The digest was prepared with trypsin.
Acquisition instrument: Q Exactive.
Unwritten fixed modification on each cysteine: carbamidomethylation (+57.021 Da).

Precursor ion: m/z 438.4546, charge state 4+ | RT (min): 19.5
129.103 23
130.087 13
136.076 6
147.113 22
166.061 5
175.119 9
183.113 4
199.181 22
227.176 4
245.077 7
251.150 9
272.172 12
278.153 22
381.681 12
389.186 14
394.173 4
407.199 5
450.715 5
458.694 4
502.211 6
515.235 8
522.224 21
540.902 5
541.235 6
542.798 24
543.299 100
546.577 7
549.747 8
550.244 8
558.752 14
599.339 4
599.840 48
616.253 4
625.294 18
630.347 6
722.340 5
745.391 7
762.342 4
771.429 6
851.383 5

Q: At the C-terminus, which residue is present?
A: The residue is lysine (K).

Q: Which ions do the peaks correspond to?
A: 129.103 [y1-H2O] | 130.087 [y1-NH3] | 136.076 [imm Y] | 147.113 [y1] | 278.153 [y2] | 389.186 [y3-H2O] | 407.199 [y3] | 450.715 [b7^2+] | 515.235 [b8^2+] | 522.224 [y4] | 546.577 [y13^3+] | 549.747 [b9-H2O^2+] | 550.244 [b9-NH3^2+] | 558.752 [b9^2+] | 722.340 [y6] | 762.342 [y12^2+] | 851.383 [y7]

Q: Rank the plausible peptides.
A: LNDKEYHESIDEMK [near certain]

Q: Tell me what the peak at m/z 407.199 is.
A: m/z 407.199 is identified as y3, representing the last 3 residues (EMK), charge 1+.

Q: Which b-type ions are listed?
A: b7, b8 and b9.

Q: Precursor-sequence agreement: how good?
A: The computed m/z is 438.4543; the error is therefore +0.8 ppm.

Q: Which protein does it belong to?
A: Bacterioferritin (GPY51_20890, A0A6L9JWA3), residues 40 to 53.